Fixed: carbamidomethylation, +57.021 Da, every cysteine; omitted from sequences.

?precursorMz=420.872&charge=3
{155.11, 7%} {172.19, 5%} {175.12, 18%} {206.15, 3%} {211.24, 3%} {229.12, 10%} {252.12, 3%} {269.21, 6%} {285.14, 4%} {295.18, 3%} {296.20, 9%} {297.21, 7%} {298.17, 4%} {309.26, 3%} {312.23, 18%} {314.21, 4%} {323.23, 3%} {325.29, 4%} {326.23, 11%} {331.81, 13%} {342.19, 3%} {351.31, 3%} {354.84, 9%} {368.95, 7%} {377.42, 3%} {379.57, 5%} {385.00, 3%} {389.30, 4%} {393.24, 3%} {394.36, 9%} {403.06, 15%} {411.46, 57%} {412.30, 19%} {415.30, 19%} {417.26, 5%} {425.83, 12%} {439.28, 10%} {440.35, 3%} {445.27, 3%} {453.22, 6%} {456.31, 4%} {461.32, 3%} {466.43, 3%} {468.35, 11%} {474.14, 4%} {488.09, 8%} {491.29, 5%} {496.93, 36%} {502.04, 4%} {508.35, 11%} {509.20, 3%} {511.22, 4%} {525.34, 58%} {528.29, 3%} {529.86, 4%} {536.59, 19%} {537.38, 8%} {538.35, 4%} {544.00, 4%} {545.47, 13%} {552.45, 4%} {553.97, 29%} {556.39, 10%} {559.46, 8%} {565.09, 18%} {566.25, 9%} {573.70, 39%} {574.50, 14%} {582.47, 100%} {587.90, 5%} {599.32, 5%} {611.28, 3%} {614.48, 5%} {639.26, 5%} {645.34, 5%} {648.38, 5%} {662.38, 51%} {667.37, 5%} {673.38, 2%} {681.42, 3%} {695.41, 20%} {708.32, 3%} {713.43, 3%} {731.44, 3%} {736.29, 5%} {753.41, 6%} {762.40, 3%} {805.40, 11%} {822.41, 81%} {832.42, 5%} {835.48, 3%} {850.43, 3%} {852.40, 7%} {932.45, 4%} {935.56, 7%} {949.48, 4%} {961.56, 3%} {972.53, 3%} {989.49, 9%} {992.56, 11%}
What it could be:
- PGNGICHNVHR: 0.99
Chemical formula: C51H81N21O15S | Calculated mass: 1259.5942 Da | Matched intensity: 58% | Cleavages seen: 10 of 10 | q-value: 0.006
What each peak is: 175.12 y_1 | 312.23 y_2 | 525.34 y_4 | 662.38 y_5 | 822.41 y_6 | 935.56 y_7 | 468.35 y_7++ | 992.56 y_8 | 496.93 y_8++ | 553.97 y_9++ | 582.47 y_10++ | 155.11 b_2 | 269.21 b_3 | 326.23 b_4 | 439.28 b_5 | 599.32 b_6 | 736.29 b_7 | 850.43 b_8 | 425.83 b_8++ | 949.48 b_9 | 295.18 y_2-NH3 | 393.24 y_3-H2O | 508.35 y_4-NH3 | 805.40 y_6-NH3 | 252.12 b_3-NH3 | 832.42 b_8-H2O | 331.81 y_5++ or y_8+++ | 411.46 y_3 or y_6++ | 415.30 precursor-H2O+++ | 440.35 b_5 iso1 | 509.20 y_4-NH3 iso1

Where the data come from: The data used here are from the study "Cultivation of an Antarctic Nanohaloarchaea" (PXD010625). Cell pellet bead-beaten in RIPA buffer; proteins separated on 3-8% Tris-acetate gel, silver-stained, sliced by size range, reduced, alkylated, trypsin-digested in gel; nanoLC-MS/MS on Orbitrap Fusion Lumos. Sample details: run type: fraction series; organism: Candidatus Nanohaloarchaeum antarcticus with Halorubrum lacusprofundi (enrichment co-culture); material: cells (whole cell protein extract); extract: SDS-PAGE gel slice, in-gel trypsin digest; fraction: gel slice 95-175 kDa. The protein sample was treated with trypsin for digestion. Which instrument? Orbitrap Fusion Lumos. The fragment scans are low resolution (about ±0.5 m/z).